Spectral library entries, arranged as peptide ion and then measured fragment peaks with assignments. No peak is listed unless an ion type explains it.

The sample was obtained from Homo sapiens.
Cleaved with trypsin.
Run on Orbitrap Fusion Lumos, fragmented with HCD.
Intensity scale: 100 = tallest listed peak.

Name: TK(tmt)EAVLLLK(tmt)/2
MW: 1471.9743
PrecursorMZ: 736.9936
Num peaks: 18
230.170 100 intact tag
376.277 38 y1+
459.314 13 b2+
489.362 18 y2+
588.357 13 b3+
602.446 17 y3+
659.396 25 b4+
715.529 20 y4+
730.468 14 a5+
758.465 32 b5+
814.606 10 y5+
843.554 6 a6+
871.548 35 b6+
885.644 12 y6+
956.632 6 a7+
984.631 29 b7+
1014.684 6 y7+
1097.718 16 b8+
ID confidence: 0.99

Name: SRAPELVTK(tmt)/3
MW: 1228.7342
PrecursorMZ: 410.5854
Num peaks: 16
173.128 11 internal VT-CO
201.123 3 internal VT
227.113 7 b2-NH3+
230.170 50 intact tag
244.141 9 b2+
287.186 5 a3+
315.178 19 b3+
376.276 53 y1+
459.315 3 y2-H2O+
477.323 99 y2+
513.278 32 a5+
541.272 100 b5+
558.380 5 y3-H2O+
576.390 14 y3+
626.360 26 a6+
654.356 36 b6+
ID confidence: 0.99